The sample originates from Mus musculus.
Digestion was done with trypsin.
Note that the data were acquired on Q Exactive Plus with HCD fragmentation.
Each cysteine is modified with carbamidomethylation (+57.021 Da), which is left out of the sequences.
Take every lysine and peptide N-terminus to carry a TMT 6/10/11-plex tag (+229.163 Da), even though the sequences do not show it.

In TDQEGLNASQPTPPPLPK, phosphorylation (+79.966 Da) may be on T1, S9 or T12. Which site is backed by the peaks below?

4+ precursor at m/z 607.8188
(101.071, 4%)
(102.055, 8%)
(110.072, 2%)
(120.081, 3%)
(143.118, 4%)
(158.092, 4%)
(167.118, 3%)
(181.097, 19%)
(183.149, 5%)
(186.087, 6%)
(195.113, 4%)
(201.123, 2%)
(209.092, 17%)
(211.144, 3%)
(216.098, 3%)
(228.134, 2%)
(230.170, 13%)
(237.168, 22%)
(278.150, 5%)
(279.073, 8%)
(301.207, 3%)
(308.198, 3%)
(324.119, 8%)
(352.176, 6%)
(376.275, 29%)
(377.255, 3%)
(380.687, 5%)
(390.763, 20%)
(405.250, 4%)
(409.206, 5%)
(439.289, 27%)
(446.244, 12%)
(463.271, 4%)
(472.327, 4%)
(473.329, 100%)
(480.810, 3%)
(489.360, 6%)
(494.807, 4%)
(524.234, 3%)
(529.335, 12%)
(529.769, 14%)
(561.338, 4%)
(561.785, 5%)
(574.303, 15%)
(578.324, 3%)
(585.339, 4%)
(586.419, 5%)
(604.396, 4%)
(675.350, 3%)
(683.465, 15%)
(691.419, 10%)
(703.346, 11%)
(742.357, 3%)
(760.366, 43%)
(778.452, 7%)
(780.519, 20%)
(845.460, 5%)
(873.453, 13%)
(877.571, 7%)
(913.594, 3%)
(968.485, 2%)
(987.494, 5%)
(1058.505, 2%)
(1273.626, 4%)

Looking at y8^2 at 578.324 and b10 at 1273.626, the match is with T12, not with S9. Judged by b3 at 574.303, b5 at 760.366 and b6 at 873.453, the fit is to T12 and not to T1. With the modification at T12, the peptide reads TDQEGLNASQPT[+79.9663]PPPLPK.

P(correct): 99%
Annotation:
| m/z | ion |
|---|---|
| 101.07 | immonium Q |
| 102.06 | immonium E |
| 158.09 | internal NA-28 |
| 167.12 | internal PP-28 |
| 183.15 | internal PL-28 |
| 186.09 | internal NA |
| 195.11 | internal PP |
| 211.14 | internal PL |
| 216.10 | internal SQ |
| 228.13 | internal LN |
| 230.17 | whole tag |
| 237.17 | y2^2 |
| 279.07 | internal PT[+79.9663] |
| 308.20 | internal PPL |
| 376.28 | y1 |
| 390.76 | y5^2 |
| 405.25 | internal PPPL |
| 439.29 | y6^2 |
| 446.24 | b2 |
| 473.33 | y2 |
| 480.81 | y7-98^2 |
| 529.34 | y8-98^2 |
| 574.30 | b3 |
| 578.32 | y8^2 |
| 675.35 | a4 |
| 683.47 | y4 |
| 703.35 | b4 |
| 742.36 | b5-18 |
| 760.37 | b5 |
| 780.52 | y5 |
| 845.46 | a6 |
| 873.45 | b6 |
| 877.57 | y6 |
| 987.49 | b7 |
| 1273.63 | b10 |